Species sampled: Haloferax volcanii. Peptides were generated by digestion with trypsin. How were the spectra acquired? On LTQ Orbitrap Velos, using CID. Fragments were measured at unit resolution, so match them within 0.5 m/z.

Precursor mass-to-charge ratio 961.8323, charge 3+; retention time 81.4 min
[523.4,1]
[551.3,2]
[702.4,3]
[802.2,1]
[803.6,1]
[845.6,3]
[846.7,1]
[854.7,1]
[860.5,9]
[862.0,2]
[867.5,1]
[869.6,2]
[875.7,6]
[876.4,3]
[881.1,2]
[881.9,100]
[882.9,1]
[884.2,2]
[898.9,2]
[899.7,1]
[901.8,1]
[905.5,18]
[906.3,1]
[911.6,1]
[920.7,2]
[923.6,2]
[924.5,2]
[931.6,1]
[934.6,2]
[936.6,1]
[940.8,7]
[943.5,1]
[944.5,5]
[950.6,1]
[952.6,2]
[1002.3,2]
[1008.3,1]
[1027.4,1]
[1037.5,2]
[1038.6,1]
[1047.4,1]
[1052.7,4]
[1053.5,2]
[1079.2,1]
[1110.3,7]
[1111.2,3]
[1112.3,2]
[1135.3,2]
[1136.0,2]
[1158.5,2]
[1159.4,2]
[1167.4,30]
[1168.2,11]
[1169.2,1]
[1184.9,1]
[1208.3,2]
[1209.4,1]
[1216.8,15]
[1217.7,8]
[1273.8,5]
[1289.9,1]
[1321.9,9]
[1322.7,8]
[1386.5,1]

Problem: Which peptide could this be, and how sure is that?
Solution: LGAPLVNDTVTISLSDHLTSM[Oxidation]PTIESR
Match probability: 99%

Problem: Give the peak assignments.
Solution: 702.4: y6, 845.6: y15^2, 881.9: y24^3, 905.5: y25^3, 1002.3: y18^2, 1037.5: y9, 1038.6: y9 iso1, 1052.7: y19^2, 1110.3: y20^2, 1167.4: y21^2, 1216.8: y22^2, 1321.9: y24^2